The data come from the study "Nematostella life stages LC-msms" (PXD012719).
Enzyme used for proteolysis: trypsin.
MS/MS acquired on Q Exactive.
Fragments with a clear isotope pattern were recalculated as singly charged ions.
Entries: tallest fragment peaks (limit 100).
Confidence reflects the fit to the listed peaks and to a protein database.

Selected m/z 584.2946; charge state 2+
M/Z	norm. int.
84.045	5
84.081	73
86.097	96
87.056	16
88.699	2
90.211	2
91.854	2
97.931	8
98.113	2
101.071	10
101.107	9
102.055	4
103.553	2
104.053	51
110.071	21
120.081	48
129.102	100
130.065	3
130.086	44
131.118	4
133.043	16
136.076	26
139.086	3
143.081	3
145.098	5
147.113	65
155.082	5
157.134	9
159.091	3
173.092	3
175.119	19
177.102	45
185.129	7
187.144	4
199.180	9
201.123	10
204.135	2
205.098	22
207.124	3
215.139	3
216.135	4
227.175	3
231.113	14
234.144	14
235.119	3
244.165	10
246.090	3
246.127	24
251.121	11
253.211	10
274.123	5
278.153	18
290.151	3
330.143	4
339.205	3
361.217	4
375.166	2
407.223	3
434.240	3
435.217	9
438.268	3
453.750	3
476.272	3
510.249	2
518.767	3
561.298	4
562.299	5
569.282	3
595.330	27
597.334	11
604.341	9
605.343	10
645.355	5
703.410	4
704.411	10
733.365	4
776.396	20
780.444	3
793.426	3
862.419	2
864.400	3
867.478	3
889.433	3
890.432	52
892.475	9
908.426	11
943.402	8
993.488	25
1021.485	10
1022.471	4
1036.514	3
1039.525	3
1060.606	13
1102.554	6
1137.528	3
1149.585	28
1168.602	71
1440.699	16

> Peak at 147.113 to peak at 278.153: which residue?
Observed difference: 131.040. Matching residue: methionine (M). Residue mass: 131.040.

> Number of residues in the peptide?
Length: 9 residues.

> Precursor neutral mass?
1166.575 Da, the result of (m/z minus 1.00728) times 2.

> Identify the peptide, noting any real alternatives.
MFRPLMNMK (near certain, 99%)

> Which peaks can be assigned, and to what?
y1: 147.113
y2: 278.153
y6: 733.365
y8 2+: 518.767
b3: 435.217
b5: 645.355
b6: 776.396
b7: 890.432
b8: 1021.485
y1-H2O: 129.102
y1-NH3: 130.086
y3-NH3: 375.166
a2: 251.121
a3: 407.223
a8: 993.488
imm(K-NH3): 84.081
imm(L/I): 86.097
imm(N): 87.056
imm(K): 101.107
imm(M): 104.053
imm(F): 120.081

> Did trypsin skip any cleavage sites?
No missed cleavages.